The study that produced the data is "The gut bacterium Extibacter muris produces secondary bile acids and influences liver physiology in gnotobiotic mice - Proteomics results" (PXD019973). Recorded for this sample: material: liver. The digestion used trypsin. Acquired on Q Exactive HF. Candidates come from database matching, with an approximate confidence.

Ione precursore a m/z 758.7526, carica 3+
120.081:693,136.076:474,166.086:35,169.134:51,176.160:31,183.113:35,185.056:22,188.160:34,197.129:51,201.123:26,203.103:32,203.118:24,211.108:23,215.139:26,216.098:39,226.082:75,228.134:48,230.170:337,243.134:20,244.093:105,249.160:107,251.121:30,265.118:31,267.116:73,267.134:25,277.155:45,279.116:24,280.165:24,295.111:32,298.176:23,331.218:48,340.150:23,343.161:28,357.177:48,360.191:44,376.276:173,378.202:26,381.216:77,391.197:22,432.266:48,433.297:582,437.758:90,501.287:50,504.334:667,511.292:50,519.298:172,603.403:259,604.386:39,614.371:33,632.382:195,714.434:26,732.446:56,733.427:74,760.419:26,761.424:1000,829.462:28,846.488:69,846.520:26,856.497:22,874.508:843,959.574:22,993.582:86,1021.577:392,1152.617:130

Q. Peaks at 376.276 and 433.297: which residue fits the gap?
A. Gap 57.021: glycine (G), residue mass 57.021.

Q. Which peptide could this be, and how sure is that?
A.
#1 (tmt)-TTSLELFMYLNEVAGK(tmt) | 99%

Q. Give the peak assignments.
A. immonium F = 120.081, immonium Y = 136.076, internal SL-H2O = 183.113, internal SL = 201.123, internal LE-CO = 215.139, internal NE-CO = 216.098, internal NE-H2O = 226.082, internal LN = 228.134, whole tag = 230.170, internal LE = 243.134, internal NE = 244.093, internal YL-CO = 249.160, internal FM-CO = 251.121, internal MY-CO = 267.116, internal YL = 277.155, internal FM = 279.116, internal MY = 295.111, b1+ = 331.218, internal NEV = 343.161, internal LNE = 357.177, y1+ = 376.276, internal YLN = 391.197, b2+ = 432.266, y2+ = 433.297, b3-H2O+ = 501.287, y3+ = 504.334, b3+ = 519.298, y4+ = 603.403, a4+ = 604.386, b4-H2O+ = 614.371, b4+ = 632.382, y5-H2O+ = 714.434, y5+ = 732.446, a5+ = 733.427, b5+ = 761.424, y6-NH3+ = 829.462, y6+ = 846.488, a6+ = 846.520, b6-H2O+ = 856.497, b6+ = 874.508, y7+ = 959.574, a7+ = 993.582, b7+ = 1021.577, b8+ = 1152.617

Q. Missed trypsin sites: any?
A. Missed cleavages: none.